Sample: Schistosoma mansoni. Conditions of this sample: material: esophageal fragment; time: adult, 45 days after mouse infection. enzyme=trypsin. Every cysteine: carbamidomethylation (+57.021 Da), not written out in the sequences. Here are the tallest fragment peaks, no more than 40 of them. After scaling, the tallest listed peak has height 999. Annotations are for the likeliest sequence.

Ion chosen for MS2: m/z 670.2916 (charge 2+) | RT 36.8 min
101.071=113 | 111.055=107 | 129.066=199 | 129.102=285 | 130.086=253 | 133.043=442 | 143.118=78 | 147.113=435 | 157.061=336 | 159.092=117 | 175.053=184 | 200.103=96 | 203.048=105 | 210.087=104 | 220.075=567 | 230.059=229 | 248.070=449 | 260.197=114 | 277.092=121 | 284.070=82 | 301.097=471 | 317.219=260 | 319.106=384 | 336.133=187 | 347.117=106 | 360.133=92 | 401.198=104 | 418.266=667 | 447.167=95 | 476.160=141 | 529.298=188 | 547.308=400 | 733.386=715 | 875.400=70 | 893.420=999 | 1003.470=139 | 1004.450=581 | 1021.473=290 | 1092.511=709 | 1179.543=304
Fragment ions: [(147.113, "y1 +K"), (260.197, "y2 +I"), (317.219, "y3 +G"), (418.266, "y4 +T"), (547.308, "y5 +E"), (733.386, "y6 +W"), (893.420, "y7 +C"), (1021.473, "y8 +Q"), (1092.511, "y9 +A"), (1179.543, "y10 +S"), (248.070, "b2 +CS"), (319.106, "b3 +A"), (447.167, "b4 +Q"), (129.102, "y1-H2O"), (130.086, "y1-NH3"), (529.298, "y5-H2O"), (875.400, "y7-H2O"), (1003.470, "y8-H2O"), (1004.450, "y8-NH3"), (230.059, "b2-H2O"), (301.097, "b3-H2O"), (133.043, "a1"), (220.075, "a2"), (200.103, "internal-AQ"), (347.117, "internal-CW"), (360.133, "internal-AQC"), (476.160, "internal-CWE"), (101.071, "imm(Q)"), (159.092, "imm(W)")]
Candidate peptides:
1. CSAQCWETGIK	0.99
Modifications: only the fixed ones
Calculated monoisotopic mass: 1338.5697 Da
Error: -0.8 ppm
Share of listed intensity explained: 86%
Bond coverage: 10 of 10
Order taken from the database: none